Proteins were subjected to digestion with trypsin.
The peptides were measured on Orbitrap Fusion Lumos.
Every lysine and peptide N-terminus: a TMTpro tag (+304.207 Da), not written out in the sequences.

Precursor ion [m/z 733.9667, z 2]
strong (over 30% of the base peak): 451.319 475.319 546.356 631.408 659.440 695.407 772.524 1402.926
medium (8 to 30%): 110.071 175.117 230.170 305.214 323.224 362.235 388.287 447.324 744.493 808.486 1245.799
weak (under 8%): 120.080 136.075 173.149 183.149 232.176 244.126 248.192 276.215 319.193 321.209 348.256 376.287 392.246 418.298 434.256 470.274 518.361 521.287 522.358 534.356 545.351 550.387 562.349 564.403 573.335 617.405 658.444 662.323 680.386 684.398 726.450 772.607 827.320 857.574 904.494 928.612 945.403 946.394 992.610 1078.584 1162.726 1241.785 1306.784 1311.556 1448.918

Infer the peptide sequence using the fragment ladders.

The precursor m/z of 733.9667 at charge 2+ translates to a neutral mass of 1465.919 Da.

y ladder, starting at 19.018 for water plus a proton, read from the C-terminus:
y1 451.319: +432.301 = K(+304.21)
y3 695.407: +244.088 = a mass that would fit D + E, or M(+15.99) + P
y4 808.486: +113.079 = L/I
y6 992.610: +184.124 = a mass that would fit A + L/I
MH+ minus the last y ion: 474.32 = a mass that would fit A + V, or G + L/I, after taking off the terminal +304.21

b-ion series, N-terminus onward, starting at 1.007 (a proton):
b1 362.235: +361.228 = G with the terminal +304.21
b2 475.319: +113.084 = L/I
b3 546.356: +71.037 = A
b4 659.440: +113.084 = L/I
b5 772.524: +113.084 = L/I
MH+ - H2O - last b ion: 676.39 = an unresolved gap

These steps get as far as GLALL[244.088]K, leaving the gaps open. Read L as L or I.

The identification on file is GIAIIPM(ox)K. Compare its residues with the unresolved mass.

PM(ox) weighs 244.088, for the gap of 244.088.
Peptide mass: 1465.919 Da (calculated).

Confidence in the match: confident
Peaks accounted for: 305.21 whole tag, 362.24 b1, 447.32 a2, 451.32 y1, 475.32 b2, 518.36 a3, 534.36 y2-CH4SO, 546.36 b3, 631.41 y3-CH4SO, 659.44 b4, 695.41 y3, 744.49 y4-CH4SO, 772.52 b5, 808.49 y4, 857.57 y5-CH4SO, 928.61 y6-CH4SO, 992.61 y6